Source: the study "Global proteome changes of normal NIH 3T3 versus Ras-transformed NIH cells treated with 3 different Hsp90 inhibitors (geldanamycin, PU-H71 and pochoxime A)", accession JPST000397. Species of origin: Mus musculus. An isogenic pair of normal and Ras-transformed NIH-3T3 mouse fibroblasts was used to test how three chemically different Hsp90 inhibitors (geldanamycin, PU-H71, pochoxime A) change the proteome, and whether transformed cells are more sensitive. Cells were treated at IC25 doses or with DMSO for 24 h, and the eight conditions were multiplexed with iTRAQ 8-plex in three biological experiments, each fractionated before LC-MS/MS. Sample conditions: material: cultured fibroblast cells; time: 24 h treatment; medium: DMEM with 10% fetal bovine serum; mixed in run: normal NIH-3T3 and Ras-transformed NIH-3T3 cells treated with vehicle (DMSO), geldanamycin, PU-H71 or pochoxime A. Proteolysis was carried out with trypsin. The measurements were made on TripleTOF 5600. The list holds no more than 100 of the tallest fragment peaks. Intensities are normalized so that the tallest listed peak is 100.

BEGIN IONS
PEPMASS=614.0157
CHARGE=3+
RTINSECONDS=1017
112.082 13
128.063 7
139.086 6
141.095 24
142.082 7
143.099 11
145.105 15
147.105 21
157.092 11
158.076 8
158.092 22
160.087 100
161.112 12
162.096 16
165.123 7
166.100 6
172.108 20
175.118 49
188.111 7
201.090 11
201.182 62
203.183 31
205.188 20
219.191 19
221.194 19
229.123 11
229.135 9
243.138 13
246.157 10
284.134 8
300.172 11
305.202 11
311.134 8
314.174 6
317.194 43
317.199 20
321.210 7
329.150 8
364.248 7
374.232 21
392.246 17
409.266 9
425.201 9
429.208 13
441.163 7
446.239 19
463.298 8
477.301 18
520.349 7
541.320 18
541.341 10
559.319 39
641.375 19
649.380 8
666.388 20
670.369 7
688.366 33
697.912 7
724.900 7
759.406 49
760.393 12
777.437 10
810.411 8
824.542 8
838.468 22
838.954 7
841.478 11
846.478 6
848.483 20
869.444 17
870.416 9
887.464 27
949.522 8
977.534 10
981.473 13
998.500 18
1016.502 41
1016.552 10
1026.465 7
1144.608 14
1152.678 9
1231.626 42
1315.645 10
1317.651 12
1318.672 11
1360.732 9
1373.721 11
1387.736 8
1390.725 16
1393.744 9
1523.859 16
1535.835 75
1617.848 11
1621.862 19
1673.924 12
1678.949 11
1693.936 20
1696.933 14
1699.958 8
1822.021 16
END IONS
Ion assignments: y1-NH3+ (158.092), y1+ (175.118), y2+ (246.157), y3-NH3+ (300.172), int(EQA-H2O) (311.134), int(AEL) (314.174), y3+ (317.194), int(EQA) (329.150), a1+ (364.248), b1+ (392.246), y4-NH3+ (429.208), y4+ (446.239), b3++ (477.301), b4++ (541.320), y5+ (559.319), b6++ (641.375), y6+ (688.366), b7++ (697.912), y10++ (724.900), y7+ (759.406), b2+ (824.542), y8-H2O+ (869.444), y8-NH3+ (870.416), y8+ (887.464), y9-H2O+ (998.500), y9+ (1016.502), b5+ (1152.678), b8+ (1523.859)
Possible sequences:
- [iTRAQ8plex]-SK[iTRAQ8plex]EQAELEAAR (very high, 99%)
Modifications: an iTRAQ 8-plex tag on the N-terminus and an iTRAQ 8-plex tag on K2 | Theoretical neutral mass: 1839.0311 Da | Protein: Plectin (Plec, Q9QXS1) | Species: Mus musculus | Observed mass: 1839.025 Da | Order not fixed by the main ion series: none